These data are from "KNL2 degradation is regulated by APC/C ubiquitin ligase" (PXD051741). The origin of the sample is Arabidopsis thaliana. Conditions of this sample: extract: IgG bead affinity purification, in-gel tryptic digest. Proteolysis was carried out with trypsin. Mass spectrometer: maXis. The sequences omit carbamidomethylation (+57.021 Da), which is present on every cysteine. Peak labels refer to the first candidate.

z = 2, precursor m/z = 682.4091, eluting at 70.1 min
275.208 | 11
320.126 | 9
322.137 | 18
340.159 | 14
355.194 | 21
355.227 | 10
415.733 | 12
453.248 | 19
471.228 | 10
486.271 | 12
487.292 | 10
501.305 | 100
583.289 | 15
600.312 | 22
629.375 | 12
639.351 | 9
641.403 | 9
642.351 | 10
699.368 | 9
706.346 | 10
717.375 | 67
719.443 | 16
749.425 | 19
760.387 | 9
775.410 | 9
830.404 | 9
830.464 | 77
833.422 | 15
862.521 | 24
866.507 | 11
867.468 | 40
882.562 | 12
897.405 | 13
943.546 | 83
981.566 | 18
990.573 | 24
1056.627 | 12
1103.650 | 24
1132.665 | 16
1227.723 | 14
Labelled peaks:
mz,ion
749.425,y6
862.521,y7 +L
990.573,y8 +Q
1103.650,y9 +L
830.464,b7
Interpretation: FLLQLTNVLFR
Probability correct: 0.99
Modified residues: none | Theoretical neutral mass: 1362.8024 Da | Mass error: +0.9 ppm | Share of listed intensity explained: 20% | Bond coverage: 5 of 10 | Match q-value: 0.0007 | Order taken from the database: F1-L2, T6-N7, V8-R11